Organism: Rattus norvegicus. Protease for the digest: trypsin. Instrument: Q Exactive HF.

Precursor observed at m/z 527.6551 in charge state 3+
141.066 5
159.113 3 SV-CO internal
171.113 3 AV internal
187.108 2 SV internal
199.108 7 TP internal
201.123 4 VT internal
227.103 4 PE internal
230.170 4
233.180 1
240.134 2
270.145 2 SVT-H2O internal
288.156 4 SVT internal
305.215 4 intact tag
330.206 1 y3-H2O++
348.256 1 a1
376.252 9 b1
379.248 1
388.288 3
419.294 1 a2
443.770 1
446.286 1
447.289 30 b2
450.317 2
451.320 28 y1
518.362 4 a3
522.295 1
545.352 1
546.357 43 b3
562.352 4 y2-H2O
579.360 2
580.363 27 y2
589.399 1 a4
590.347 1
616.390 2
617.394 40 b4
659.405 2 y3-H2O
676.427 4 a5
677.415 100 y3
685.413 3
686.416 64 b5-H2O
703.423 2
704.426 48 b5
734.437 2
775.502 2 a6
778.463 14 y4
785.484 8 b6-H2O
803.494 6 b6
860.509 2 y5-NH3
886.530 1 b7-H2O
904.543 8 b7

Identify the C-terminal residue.
Lysine (K).

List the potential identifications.
  [TMTpro]-AAVASVTPEK[TMTpro], 99%

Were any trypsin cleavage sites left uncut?
Missed cleavages: none.

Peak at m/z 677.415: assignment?
The m/z 677.415 peak is y3, meaning the last 3 residues (PEK), charge 1+.

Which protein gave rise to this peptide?
Rho guanine nucleotide exchange factor 2 (Arhgef2, Q5FVC2), residues 789 to 798.

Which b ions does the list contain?
b1, b2, b3, b4, b5, b6 and b7.